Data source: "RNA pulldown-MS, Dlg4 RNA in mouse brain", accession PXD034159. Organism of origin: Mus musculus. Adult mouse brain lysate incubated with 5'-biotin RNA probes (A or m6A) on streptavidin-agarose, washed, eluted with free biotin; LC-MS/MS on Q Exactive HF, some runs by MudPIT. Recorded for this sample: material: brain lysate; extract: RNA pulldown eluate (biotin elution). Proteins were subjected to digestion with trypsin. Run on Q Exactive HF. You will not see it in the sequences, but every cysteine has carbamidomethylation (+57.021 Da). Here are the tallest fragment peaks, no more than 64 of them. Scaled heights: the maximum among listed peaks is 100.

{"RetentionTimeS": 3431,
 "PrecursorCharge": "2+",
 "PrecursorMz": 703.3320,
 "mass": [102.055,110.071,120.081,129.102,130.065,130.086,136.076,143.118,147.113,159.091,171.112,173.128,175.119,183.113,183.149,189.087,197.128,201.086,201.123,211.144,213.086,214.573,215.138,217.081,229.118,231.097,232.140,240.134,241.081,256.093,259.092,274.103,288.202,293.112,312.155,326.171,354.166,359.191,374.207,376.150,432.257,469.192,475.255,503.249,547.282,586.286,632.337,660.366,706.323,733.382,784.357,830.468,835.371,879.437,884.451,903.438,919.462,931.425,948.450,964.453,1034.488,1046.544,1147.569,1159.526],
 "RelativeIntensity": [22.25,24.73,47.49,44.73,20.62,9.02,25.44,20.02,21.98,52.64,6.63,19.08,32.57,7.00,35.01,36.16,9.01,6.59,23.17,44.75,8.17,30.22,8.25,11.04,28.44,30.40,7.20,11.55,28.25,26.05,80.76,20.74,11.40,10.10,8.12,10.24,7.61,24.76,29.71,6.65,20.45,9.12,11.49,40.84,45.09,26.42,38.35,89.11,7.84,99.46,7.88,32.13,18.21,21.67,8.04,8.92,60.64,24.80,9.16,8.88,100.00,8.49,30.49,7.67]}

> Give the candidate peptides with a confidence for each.
1. EEIDWTTNELR, probability 0.99

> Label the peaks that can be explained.
a1 = 102.055, immonium W = 159.091, y1 = 175.119, a2 = 231.097, b2-H2O = 241.081, b2 = 259.092, y2 = 288.202, b3-H2O = 354.166, b4-H2O = 469.192, y5 = 632.337, y6 = 733.382, y7 = 919.462, y8 = 1034.488, y9 = 1147.569

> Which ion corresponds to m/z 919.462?
The peak at m/z 919.462 is assigned to y7, which represents the last 7 residues (WTTNELR), charge 1+.